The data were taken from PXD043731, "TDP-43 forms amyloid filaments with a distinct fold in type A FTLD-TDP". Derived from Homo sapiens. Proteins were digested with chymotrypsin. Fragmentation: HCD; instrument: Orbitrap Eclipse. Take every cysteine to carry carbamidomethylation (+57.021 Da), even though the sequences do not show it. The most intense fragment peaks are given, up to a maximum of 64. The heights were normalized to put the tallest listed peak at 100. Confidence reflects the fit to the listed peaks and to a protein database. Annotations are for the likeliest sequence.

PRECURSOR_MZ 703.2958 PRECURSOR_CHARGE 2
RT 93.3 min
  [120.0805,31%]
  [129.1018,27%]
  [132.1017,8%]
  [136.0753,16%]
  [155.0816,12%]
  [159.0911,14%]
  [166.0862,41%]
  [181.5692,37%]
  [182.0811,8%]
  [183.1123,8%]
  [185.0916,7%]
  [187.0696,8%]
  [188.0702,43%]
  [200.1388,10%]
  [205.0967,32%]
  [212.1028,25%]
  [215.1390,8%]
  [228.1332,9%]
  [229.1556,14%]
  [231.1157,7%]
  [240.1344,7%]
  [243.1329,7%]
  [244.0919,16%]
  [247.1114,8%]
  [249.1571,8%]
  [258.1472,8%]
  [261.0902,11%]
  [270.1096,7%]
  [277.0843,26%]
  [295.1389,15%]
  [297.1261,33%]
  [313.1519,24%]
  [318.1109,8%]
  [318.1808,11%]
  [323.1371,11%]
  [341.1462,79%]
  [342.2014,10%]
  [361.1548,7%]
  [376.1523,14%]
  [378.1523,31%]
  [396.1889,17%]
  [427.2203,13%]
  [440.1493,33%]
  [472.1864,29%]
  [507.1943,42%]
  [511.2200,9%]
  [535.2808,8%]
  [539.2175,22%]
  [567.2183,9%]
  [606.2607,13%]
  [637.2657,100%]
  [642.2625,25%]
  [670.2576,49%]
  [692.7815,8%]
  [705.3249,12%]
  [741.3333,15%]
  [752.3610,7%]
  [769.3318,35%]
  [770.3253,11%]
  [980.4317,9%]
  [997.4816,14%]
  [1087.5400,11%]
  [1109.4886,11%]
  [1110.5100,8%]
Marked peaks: F immonium (120.08), Y immonium (136.08), y1 (166.09), internal-PGG (212.10), b2 (231.12), internal-GGE (244.09), y2 (297.13), internal-GEM (318.11), internal-PGGE (341.15), internal-VM[Oxidation]E (376.15), b3 (378.15), internal-M[Oxidation]EY (440.15), internal-PGGEM (472.19), b4 (507.19), internal-VM[Oxidation]EY (539.22), b5-64 (606.26), y6 (637.27), a5 (642.26), b5 (670.26), b6-64 (705.32), a6 (741.33), b6 (769.33), b9 (980.43)
Peptide call: MVM[Oxidation]EYVPGGEMF, probability 0.50; else M[Oxidation]VMEYVPGGEMF, probability 0.45
Same sequence; the site is what is uncertain.